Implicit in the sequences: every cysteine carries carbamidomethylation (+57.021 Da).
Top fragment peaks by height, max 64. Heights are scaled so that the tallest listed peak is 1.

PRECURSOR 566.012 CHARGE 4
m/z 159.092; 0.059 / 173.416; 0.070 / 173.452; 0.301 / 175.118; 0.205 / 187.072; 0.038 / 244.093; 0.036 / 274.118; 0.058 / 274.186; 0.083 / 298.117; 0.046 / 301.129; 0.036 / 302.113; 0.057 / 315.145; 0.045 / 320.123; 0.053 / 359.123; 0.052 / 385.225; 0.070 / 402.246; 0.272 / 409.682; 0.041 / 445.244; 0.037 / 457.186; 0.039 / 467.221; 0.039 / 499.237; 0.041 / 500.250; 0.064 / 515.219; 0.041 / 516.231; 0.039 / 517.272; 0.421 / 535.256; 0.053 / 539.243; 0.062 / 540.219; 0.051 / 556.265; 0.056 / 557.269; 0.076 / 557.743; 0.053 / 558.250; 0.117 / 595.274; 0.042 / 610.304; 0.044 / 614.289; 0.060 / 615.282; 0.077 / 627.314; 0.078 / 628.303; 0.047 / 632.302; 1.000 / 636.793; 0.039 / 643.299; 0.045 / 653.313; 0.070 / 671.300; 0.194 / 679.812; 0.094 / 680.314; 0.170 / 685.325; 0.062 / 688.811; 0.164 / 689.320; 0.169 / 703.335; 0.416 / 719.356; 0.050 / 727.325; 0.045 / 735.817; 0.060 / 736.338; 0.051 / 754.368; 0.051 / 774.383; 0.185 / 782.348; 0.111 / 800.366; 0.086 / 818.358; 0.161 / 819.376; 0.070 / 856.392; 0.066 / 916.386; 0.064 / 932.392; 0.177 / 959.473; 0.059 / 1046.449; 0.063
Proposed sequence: (ac)-NYHTLM(ox)NPKDSQAADDQVR - fairly confident
Molecular formula: C93H145N29O35S
Backbone bonds with an ion: 14 of 18
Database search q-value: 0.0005
Protein match: Major outer membrane protein (HMPREF0397_1003, D5RCR8)
Taxon: Fusobacterium nucleatum
Order not shown by the fragments: N1-Y2, T4-M6, K9-D10
Peaks accounted for: 175.118 -> y1, 274.186 -> y2, 402.246 -> y3, 517.272 -> y4, 632.302 -> y5, 703.335 -> y6, 774.383 -> y7, 320.123 -> b2, 457.186 -> b3, 818.358 -> b6, 409.682 -> b6 2+, 932.392 -> b7, 515.219 -> b8 2+, 636.793 -> b10 2+, 680.314 -> b11 2+, 385.225 -> y3-NH3, 500.250 -> y4-NH3, 614.289 -> y5-H2O, 615.282 -> y5-NH3, 685.325 -> y6-H2O, 302.113 -> b2-H2O, 540.219 -> b4-H2O, 653.313 -> b5-H2O, 671.300 -> b11-H2O 2+, 735.817 -> b12-NH3 2+, 187.072 -> int AD, 244.093 -> int DQ, 301.129 -> int YH, 359.123 -> int DDQ, 499.237 -> int HTLM(ox), 627.314 -> int PKDSQA

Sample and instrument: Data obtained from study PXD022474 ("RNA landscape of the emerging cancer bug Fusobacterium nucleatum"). Species of origin: Fusobacterium nucleatum subsp. nucleatum ATCC 23726. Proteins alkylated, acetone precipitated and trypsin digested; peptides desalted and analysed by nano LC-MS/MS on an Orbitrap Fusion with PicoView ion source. Recorded for this sample: strain: ATCC 23726. Enzyme: trypsin. MS2 spectra: HCD, acquired on Orbitrap Fusion.